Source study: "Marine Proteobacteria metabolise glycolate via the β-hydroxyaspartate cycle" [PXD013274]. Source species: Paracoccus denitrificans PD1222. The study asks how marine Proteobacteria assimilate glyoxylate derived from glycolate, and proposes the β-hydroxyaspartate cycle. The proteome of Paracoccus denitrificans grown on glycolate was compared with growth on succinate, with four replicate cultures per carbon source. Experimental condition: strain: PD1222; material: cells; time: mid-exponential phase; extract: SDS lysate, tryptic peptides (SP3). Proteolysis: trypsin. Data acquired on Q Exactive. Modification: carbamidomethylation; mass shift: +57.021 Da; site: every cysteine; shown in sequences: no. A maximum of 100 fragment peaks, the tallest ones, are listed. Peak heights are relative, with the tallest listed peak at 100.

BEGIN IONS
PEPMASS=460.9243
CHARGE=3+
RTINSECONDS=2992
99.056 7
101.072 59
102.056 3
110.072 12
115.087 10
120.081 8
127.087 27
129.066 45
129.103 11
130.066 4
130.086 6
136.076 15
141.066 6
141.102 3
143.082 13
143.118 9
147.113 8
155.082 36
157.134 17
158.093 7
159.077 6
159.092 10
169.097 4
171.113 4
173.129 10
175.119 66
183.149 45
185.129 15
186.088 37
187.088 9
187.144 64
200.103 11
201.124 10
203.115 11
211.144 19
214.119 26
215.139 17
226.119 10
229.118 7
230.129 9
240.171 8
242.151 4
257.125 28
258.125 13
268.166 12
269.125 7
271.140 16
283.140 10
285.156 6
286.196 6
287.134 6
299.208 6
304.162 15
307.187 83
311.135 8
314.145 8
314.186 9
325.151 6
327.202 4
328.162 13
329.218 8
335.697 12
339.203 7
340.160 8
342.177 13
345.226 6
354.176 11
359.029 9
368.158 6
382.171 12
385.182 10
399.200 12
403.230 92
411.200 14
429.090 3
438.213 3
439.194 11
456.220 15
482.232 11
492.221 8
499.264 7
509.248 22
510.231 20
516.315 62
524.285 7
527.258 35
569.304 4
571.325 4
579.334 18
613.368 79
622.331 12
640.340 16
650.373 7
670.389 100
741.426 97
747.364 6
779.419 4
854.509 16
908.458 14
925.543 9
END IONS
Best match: GAGQAAAIAGPIVER
P(correct): 0.99
Elemental formula: C59H101N19O19 | Calculated monoisotopic mass: 1379.7521 Da | Error: -0.8 ppm | From protein: Tryptophan--tRNA ligase (trpS, A1B925) | Location: 314-328 | Taxon: Paracoccus denitrificans | Neutral mass: 1379.751 Da | Order not fixed by the main ion series: G1-A2
Labelled peaks: [(101.072, "a2"), (102.056, "imm(E)"), (115.087, "internal AA-CO"), (127.087, "internal GP-CO"), (129.066, "b2"), (143.082, "internal AA"), (155.082, "internal GP"), (157.134, "internal AI-CO"), (158.093, "a3"), (175.119, "y1"), (183.149, "internal PI-CO"), (185.129, "internal AI"), (186.088, "b3"), (200.103, "internal QA"), (201.124, "internal VE-CO"), (211.144, "internal PI"), (214.119, "internal AAA"), (226.119, "internal AGP"), (229.118, "internal VE"), (242.151, "internal IAG"), (257.125, "internal AGQ"), (268.166, "internal GPI"), (271.140, "internal QAA"), (287.134, "y2-NH3"), (304.162, "y2"), (307.187, "y5^2"), (314.145, "b4"), (327.202, "internal AAAI"), (328.162, "internal AGQA"), (335.697, "y6^2"), (339.203, "internal IAGP"), (342.177, "internal QAAA"), (368.158, "b5-NH3"), (385.182, "b5"), (403.230, "y3"), (438.213, "b6-H2O"), (439.194, "b6-NH3"), (456.220, "b6"), (499.264, "a7"), (509.248, "b7-H2O"), (510.231, "b7-NH3"), (516.315, "y4"), (527.258, "b7"), (613.368, "y5"), (622.331, "b8-H2O"), (640.340, "b8"), (670.389, "y6"), (741.426, "y7"), (854.509, "y8"), (925.543, "y9")]